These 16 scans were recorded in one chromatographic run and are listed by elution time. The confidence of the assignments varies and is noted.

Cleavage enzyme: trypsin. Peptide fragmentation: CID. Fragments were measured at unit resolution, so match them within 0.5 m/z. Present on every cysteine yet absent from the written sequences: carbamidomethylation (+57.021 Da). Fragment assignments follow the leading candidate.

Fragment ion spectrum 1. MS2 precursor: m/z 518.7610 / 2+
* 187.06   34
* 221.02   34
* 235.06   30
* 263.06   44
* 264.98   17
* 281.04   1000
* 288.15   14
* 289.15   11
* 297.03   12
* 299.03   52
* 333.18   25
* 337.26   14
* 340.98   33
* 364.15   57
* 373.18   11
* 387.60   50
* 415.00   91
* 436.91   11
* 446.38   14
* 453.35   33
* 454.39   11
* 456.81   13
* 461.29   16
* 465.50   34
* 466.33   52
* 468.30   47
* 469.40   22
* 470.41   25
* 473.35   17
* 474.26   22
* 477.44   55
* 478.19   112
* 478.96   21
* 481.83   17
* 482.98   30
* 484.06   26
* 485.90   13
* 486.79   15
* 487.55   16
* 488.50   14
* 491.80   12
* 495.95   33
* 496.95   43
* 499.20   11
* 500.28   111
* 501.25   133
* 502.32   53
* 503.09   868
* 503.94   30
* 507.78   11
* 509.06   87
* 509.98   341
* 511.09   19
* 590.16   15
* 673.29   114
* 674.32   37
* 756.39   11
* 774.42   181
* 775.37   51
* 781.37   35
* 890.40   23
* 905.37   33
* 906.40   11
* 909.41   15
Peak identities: nothing assigned
Best match: no reliable match

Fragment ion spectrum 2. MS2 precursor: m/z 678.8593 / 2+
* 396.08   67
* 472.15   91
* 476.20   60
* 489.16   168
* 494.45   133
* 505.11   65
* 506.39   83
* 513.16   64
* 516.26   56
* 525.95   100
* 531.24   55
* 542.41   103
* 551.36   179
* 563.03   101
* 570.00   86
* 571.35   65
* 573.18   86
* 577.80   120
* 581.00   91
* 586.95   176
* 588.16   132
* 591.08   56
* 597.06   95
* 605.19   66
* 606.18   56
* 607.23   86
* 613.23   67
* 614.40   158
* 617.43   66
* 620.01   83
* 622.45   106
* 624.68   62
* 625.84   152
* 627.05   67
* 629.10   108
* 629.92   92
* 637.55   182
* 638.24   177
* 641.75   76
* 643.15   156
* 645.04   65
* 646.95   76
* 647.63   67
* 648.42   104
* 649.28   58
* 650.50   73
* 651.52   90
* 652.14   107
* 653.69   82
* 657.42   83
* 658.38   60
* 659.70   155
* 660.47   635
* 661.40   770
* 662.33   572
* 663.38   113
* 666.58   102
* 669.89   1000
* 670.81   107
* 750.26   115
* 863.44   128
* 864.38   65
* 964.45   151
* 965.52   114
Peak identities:
precursor-H2O²⁺ 669.89
y11²⁺ 551.36
y12²⁺ 586.95
y5 489.16
y10 964.45
b5 494.45
y9 863.44
y8 750.26
y10+i 965.52
y13²⁺ 622.45
b6 607.23
y9+i 864.38
b5-H2O 476.20
Best match: LAAHTLSSSSSPAK - secure, 99%

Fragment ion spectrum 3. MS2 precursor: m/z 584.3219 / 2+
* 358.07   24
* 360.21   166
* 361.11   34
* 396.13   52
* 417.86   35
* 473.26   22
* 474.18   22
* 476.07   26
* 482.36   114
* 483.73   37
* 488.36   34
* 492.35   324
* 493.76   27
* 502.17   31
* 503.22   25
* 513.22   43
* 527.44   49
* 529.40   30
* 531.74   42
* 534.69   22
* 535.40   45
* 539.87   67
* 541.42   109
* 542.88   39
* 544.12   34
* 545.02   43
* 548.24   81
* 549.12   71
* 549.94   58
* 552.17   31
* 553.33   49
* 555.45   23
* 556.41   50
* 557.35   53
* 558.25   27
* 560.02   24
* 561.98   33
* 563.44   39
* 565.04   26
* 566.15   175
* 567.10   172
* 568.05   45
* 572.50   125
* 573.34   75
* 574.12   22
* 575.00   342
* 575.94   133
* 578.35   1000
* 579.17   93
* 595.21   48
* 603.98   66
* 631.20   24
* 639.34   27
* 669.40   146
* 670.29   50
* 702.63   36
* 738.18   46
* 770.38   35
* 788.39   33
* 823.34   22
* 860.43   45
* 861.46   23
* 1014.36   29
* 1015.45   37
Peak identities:
precursor-H2O²⁺ 575.00
b6 595.21
y8 860.43
y8+i 861.46
y5-H2O 555.45
b8 823.34
y4 474.18
Best match: HGITADVEVVK - uncertain, 45%; or none of these - uncertain, 55%

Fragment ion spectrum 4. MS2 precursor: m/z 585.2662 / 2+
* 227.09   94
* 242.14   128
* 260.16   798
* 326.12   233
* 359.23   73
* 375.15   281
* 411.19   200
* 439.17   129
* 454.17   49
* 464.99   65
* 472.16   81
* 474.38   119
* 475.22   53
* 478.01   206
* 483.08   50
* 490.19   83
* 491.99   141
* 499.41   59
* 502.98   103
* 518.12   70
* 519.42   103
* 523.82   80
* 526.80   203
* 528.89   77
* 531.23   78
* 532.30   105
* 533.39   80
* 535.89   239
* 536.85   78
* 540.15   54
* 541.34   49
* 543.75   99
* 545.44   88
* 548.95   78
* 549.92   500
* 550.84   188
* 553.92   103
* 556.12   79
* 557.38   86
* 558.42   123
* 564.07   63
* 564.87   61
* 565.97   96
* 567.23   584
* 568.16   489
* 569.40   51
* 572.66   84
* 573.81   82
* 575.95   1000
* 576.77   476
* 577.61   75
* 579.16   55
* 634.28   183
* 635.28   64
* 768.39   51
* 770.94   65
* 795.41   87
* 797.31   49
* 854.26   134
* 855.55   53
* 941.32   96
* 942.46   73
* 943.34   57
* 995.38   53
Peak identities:
precursor-H2O²⁺ 575.95
y9²⁺ 549.92
y3 375.15
y5 634.28
y7 854.26
y4 474.38
b7 795.41
b5-H2O 518.12
y5+i 635.28
b9 995.38
y6 797.31
Best match: ADEGYCVTVR - favoured, 80%; or ADEGYCLSVR - outside chance, 20%
The fragments do not clearly separate these candidates.

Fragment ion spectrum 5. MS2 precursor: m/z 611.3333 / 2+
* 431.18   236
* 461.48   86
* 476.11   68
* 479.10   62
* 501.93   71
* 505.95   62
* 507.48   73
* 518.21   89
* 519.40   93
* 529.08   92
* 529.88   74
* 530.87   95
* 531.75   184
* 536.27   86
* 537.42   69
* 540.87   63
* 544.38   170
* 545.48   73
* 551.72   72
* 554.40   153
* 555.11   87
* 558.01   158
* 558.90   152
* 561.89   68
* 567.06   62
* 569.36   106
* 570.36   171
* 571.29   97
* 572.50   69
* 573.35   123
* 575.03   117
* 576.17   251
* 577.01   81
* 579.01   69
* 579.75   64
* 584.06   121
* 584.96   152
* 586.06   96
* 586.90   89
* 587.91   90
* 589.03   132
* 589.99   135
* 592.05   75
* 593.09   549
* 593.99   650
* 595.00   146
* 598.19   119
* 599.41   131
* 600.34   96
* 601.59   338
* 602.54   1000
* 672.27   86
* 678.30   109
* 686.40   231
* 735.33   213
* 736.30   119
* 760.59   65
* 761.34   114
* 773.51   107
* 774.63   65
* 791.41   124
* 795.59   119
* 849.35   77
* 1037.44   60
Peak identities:
precursor-H2O²⁺ 602.54
y3 431.18
y6 686.40
y4 544.38
b8 791.41
b7 678.30
y9²⁺ 519.40
b5-H2O 518.21
b5 536.27
y7 849.35
y4+i 545.48
y9 1037.44
Best match: ALSTYAAIQQR - probable, 90%

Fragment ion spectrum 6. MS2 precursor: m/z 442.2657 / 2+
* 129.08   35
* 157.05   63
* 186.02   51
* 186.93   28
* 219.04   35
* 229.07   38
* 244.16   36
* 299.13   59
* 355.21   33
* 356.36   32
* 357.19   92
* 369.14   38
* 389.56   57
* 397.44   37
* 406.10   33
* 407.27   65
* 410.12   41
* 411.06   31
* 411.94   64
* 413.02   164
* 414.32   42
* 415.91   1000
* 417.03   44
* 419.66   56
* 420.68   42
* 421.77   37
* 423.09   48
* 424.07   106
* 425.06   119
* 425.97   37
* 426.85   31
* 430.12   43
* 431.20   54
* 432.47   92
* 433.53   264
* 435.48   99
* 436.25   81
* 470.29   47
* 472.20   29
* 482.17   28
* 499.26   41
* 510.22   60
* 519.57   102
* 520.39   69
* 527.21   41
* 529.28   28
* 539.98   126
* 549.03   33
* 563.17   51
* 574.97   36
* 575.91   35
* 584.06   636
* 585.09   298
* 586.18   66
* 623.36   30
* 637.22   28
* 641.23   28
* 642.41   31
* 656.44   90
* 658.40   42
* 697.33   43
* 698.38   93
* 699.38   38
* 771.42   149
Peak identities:
precursor-H2O²⁺ 433.53
y6 698.38
y3 357.19
b5-NH3 510.22
b3 299.13
b2 186.02
b5 527.21
b4-H2O 410.12
y6+i 699.38
y2 244.16
y1-H2O 129.08
b6-NH3 623.36
Best match: QGLEVIPK - favoured, 65%; or none of these - outside chance, 35%

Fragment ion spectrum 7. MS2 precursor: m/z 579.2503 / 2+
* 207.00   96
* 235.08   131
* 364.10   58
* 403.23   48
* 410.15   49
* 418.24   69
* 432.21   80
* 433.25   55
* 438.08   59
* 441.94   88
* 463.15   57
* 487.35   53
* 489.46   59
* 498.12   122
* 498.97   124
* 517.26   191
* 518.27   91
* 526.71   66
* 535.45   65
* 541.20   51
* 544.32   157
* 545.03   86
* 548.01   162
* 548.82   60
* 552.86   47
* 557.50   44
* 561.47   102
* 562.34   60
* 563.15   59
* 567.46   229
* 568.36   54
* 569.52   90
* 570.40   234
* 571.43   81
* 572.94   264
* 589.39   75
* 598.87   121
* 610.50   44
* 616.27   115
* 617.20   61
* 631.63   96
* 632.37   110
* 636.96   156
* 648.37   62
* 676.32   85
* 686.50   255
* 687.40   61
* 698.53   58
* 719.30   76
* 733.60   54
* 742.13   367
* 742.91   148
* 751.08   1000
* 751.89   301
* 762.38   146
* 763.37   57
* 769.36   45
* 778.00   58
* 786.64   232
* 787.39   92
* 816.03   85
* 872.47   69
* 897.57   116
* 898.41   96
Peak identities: nothing assigned
Best match: no reliable match

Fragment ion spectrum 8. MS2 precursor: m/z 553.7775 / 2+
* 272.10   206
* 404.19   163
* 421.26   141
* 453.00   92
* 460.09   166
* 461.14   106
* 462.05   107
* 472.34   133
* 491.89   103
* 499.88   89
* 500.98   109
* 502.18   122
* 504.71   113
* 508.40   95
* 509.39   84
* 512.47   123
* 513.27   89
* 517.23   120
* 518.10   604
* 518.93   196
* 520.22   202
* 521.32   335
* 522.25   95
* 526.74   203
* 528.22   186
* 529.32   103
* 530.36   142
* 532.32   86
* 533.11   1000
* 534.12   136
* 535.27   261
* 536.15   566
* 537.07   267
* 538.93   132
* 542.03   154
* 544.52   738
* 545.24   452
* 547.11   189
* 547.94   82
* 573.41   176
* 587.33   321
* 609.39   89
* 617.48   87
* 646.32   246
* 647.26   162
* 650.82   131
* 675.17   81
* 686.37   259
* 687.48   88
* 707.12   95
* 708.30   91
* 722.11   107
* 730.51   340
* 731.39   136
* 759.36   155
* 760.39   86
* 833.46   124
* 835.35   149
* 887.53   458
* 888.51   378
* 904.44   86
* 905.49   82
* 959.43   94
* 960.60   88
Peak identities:
precursor-H2O²⁺ 544.52
y5 587.33
y6 686.37
y2 272.10
b5 520.22
b8 835.35
b4 421.26
y4 472.34
y7 833.46
b5-H2O 502.18
y6+i 687.48
y8 904.44
Best match: SDAFVDSIPR - probable, 95%

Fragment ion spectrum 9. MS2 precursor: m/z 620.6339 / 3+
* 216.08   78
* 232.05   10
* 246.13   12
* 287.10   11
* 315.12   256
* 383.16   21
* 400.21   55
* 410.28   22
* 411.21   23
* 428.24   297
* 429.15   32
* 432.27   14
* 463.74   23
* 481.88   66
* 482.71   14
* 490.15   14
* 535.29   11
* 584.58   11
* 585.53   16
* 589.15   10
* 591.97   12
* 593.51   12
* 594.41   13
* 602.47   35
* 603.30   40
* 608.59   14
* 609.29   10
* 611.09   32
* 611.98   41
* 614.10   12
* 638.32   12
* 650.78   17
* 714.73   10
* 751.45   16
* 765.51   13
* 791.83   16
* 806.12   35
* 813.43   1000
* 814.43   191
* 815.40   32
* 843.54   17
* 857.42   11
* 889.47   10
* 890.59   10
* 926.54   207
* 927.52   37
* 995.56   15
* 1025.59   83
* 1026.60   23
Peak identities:
b16-H2O²⁺ 806.12
a4 411.21
Best match: HGEDASSLAGFDIQTVGR - uncertain, 45%; or none of these - uncertain, 55%

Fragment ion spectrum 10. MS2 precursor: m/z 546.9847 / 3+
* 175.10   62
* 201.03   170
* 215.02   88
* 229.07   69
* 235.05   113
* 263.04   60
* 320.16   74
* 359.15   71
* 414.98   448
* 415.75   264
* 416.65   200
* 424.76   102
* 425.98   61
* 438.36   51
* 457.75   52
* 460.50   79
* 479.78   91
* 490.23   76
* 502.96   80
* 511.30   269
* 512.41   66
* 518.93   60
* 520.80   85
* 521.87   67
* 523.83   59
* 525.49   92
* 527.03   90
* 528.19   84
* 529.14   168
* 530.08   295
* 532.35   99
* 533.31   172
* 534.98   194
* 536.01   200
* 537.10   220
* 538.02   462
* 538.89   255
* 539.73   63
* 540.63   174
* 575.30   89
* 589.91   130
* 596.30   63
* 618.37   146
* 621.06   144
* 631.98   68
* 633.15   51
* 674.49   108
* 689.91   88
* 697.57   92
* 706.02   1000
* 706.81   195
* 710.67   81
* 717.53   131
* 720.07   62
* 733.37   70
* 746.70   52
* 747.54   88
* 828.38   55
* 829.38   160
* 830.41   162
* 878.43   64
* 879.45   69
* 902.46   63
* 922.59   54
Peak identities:
b9²⁺ 511.30
y9²⁺ 537.10
y7 830.41
y5 618.37
y6 717.53
b10²⁺ 575.30
y4 490.23
b11²⁺ 631.98
y1 175.10
b8 922.59
Best match: LLKPDEIIVQIDSR - uncertain, 45%; or LLKPDELIVQIDSR - uncertain, 45%
The sequence fits with Ile and with Leu.

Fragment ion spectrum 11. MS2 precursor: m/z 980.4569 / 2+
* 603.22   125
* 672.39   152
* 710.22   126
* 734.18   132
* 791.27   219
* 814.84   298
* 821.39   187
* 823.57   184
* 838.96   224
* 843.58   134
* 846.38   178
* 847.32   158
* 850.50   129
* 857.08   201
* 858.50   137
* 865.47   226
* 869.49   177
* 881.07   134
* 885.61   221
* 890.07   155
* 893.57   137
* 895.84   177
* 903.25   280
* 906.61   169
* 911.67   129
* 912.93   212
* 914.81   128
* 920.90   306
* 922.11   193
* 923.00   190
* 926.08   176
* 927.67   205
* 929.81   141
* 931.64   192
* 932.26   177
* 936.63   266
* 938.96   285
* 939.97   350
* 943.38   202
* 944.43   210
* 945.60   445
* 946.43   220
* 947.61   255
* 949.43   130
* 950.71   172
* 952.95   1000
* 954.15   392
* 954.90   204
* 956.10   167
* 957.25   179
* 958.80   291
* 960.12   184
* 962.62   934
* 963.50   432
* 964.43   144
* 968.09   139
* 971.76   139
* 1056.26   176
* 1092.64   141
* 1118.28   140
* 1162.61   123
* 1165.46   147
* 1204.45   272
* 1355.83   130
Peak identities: nothing assigned
Best match: not identified

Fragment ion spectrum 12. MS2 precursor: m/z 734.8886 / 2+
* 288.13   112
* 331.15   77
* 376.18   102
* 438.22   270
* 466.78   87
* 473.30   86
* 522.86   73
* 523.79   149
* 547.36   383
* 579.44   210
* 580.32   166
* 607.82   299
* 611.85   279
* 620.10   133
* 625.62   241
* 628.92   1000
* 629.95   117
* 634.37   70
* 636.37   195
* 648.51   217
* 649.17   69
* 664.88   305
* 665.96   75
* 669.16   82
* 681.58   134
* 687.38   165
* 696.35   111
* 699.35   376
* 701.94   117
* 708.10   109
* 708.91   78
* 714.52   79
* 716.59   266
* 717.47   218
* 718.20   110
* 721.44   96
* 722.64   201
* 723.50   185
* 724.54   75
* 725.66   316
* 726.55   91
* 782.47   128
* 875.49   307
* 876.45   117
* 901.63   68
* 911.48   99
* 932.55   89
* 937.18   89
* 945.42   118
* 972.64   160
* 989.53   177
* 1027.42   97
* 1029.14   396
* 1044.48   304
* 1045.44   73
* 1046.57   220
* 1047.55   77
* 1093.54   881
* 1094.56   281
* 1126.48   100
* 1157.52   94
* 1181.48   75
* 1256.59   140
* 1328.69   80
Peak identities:
y10²⁺ 628.92
y9 1093.54
y9²⁺ 547.36
precursor-H2O²⁺ 725.66
y9+i 1094.56
b6 687.38
y10 1256.59
y6 782.47
y2 288.13
b3 376.18
b4 473.30
b10 1181.48
Best match: VLYPTLTDYDIR - favoured, 70%; or none of these - outside chance, 30%

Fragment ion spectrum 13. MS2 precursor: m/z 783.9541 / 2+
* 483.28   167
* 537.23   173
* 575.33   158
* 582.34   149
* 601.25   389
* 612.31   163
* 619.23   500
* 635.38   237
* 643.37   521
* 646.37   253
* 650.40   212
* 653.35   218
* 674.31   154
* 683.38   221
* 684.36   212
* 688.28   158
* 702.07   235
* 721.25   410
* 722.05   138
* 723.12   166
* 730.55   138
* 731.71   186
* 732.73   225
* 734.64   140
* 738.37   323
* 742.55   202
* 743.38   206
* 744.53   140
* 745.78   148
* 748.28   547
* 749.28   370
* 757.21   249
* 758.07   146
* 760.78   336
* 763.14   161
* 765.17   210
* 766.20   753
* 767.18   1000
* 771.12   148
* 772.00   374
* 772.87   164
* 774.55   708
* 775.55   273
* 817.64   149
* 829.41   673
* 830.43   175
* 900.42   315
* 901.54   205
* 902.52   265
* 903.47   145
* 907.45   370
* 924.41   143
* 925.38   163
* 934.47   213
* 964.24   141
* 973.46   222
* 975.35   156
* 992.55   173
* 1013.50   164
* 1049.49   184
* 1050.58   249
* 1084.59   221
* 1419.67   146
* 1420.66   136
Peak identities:
precursor-H2O²⁺ 774.55
y7 829.41
y14²⁺ 748.28
y6 643.37
b8 738.37
y8 900.42
y10 1084.59
b7-NH3 650.40
y8+i 901.54
y7+i 830.43
b6-NH3 537.23
b5 483.28
y9 1013.50
b9 924.41
Best match: ALANLALAWPNTIAK - probable, 90%

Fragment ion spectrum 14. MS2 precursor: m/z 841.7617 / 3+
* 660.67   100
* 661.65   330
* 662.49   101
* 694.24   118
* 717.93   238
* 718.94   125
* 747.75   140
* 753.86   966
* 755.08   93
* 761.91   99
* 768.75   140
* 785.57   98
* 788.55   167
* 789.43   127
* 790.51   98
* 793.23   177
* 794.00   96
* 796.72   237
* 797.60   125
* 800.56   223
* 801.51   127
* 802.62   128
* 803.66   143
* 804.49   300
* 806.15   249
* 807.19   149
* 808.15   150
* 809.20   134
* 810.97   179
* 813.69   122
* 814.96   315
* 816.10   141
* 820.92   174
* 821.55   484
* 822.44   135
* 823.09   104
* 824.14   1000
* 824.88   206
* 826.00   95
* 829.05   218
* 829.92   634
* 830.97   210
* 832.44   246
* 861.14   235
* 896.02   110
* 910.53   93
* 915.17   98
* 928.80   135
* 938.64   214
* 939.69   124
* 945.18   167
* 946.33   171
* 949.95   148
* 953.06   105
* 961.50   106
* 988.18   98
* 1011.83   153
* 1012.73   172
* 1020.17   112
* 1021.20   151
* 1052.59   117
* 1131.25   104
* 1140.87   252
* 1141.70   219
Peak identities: nothing assigned
Best match: no reliable match

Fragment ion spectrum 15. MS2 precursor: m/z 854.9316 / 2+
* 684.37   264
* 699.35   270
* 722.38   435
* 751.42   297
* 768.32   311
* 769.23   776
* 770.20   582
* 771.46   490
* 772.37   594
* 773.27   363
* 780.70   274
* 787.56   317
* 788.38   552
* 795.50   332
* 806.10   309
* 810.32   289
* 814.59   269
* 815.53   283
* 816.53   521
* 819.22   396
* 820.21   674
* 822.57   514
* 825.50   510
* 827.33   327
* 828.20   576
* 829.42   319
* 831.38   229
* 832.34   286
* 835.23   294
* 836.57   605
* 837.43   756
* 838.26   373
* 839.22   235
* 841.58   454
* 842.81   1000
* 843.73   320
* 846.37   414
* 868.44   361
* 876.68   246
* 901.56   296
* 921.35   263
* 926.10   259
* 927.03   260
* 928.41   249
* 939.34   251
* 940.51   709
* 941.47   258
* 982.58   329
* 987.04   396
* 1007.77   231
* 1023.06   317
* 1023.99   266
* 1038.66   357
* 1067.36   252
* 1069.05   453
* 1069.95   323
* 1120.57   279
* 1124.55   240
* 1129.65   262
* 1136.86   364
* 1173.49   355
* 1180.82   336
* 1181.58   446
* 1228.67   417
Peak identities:
y7 788.38
y11 1228.67
y8 901.56
b8 921.35
y10 1129.65
Best match: MDAYVDLLNDILSAR - uncertain, 50%; or none of these - uncertain, 50%

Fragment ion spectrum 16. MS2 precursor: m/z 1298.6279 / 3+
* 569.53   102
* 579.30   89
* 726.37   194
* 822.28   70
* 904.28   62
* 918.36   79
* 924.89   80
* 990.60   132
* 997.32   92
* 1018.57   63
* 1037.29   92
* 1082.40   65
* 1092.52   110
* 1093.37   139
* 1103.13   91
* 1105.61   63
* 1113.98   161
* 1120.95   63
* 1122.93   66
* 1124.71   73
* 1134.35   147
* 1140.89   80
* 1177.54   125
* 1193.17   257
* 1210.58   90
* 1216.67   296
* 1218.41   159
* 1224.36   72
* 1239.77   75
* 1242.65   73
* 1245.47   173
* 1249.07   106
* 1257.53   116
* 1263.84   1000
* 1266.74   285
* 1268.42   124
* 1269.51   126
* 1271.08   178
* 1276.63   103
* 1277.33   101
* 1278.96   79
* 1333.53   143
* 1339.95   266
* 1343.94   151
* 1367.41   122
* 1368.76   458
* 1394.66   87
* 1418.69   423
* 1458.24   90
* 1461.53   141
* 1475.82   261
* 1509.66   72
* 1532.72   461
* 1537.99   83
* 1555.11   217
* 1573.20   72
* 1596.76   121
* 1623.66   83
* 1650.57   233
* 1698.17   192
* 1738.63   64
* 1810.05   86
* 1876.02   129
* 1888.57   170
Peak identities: nothing assigned
Best match: no confident match